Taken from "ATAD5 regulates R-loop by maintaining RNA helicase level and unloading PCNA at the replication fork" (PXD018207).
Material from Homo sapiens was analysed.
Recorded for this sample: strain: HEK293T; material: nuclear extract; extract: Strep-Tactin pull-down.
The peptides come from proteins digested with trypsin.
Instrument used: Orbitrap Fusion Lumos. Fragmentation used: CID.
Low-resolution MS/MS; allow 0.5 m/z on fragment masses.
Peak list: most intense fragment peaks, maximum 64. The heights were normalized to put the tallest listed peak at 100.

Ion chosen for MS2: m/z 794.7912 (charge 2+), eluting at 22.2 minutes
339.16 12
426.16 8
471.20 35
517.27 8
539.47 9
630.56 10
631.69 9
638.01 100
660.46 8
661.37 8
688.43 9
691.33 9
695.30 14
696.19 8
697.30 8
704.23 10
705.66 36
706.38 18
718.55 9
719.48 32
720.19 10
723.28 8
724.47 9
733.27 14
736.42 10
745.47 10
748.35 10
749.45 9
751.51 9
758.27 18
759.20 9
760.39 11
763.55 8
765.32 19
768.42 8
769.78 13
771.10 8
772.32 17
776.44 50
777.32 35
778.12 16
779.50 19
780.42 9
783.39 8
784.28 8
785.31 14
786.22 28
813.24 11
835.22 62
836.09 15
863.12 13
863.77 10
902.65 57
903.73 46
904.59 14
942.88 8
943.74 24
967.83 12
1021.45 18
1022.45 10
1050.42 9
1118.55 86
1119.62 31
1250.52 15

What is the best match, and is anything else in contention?
C[Trioxidation]YRPHC[Carbamidomethyl]GQSLC[Carbamidomethyl]C[Carbamidomethyl] (prob. 90%)

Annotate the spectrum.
[(339.16, "y(2)"), (539.47, "y(4)"), (724.47, "y(6)"), (1021.45, "y(8)"), (1118.55, "y(9)"), (638.01, "y(10)++"), (719.48, "y(11)++"), (471.20, "b(3)"), (1050.42, "b(8)"), (1250.52, "b(10)"), (688.43, "b(5)-NH3"), (1022.45, "y(8) 13C"), (1119.62, "y(9) 13C")]

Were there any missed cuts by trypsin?
No missed sites.